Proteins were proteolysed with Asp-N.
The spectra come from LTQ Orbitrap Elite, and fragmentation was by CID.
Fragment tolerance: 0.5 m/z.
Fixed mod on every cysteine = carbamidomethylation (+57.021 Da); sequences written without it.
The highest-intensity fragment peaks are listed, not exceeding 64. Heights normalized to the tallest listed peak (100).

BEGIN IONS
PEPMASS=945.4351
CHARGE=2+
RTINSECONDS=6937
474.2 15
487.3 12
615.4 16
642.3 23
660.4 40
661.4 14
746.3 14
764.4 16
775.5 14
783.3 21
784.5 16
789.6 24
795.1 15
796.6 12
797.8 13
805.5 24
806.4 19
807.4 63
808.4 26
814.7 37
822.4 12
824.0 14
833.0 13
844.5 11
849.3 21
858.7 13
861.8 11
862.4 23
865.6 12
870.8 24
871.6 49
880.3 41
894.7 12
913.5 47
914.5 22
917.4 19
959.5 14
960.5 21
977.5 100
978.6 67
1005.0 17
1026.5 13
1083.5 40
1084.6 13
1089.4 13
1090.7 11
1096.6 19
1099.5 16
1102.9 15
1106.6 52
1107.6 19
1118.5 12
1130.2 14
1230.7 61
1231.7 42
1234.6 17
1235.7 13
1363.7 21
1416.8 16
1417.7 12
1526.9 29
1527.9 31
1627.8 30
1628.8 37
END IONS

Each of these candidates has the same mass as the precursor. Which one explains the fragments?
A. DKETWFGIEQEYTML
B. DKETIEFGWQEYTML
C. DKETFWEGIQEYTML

Choose A, DKETWFGIEQEYTML.

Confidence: 99%
Annotation: y6 at 784.5 | y7 at 913.5 | y8 at 1026.5 | y9 at 1083.5 | y10 at 1230.7 | y11 at 1416.8 | b4 at 474.2 | b5 at 660.4 | b6 at 807.4 | b8 at 977.5 | b9 at 1106.6 | b10 at 1234.6 | b11 at 1363.7 | b12 at 1526.9 | b13 at 1627.8 | b13++ at 814.7 | b5-H2O at 642.3 | b8-H2O at 959.5 | b8-NH3 at 960.5 | b5 M+1 at 661.4 | b6 M+1 at 808.4 | y7 M+1 at 914.5 | b8 M+1 at 978.6 | y9 M+1 at 1084.6 | b9 M+1 at 1107.6 | y10 M+1 at 1231.7 | b10 M+1 at 1235.7 | y11 M+1 at 1417.7 | b12 M+1 at 1527.9